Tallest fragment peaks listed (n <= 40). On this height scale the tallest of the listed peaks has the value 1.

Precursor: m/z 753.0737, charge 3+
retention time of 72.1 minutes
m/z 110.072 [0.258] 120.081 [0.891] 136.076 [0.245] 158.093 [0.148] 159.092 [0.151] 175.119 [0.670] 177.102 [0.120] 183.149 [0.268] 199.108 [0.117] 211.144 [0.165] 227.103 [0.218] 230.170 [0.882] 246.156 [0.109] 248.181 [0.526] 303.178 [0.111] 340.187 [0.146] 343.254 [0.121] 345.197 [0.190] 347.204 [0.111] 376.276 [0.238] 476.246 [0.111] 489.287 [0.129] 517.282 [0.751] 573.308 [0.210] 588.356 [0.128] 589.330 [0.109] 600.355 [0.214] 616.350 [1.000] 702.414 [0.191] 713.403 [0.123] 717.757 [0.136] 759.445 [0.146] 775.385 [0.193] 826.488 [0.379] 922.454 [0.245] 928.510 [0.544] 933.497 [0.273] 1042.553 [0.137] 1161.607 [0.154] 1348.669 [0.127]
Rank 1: (tmt)-SAEVPLFNQNPELIETAR
Probability correct: 99%
Elemental formula: C97[13C]4H162N25[15N]O32
Mass error: +1.8 ppm
Intensity explained: 67%
Bond coverage: 12 of 17
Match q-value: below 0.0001
Observed mass: 2256.199 Da
Peak assignments: y1 (175.119), y2 (246.156), y3 (347.204), y4 (476.246), y5 (589.330), y6 (702.414), y8 (928.510), y9 (1042.553), b3 (517.282), b4 (616.350), b5 (713.403), b6 (826.488), y1-NH3 (158.093), a3 (489.287), a4 (588.356), int. PL-CO (183.149), int. PE-CO (199.108), int. PL (211.144), int. PE (227.103), int. PEL (340.187), immonium F (120.081), tag ion (230.170)
Likely also present: (tmt)-DLDAMFPAAVAR (2+, m/z 753.40): b3 (573.308), b5 (775.385), b6 (922.454), y9 (933.497), y11 (1161.607)

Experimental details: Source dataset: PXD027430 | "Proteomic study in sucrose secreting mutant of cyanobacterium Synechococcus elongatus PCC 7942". Sample: Synechococcus elongatus PCC 7942 = FACHB-805. Sample conditions: strain: PCC 7942. Protease used: trypsin. Instrument for these spectra: Q Exactive HF.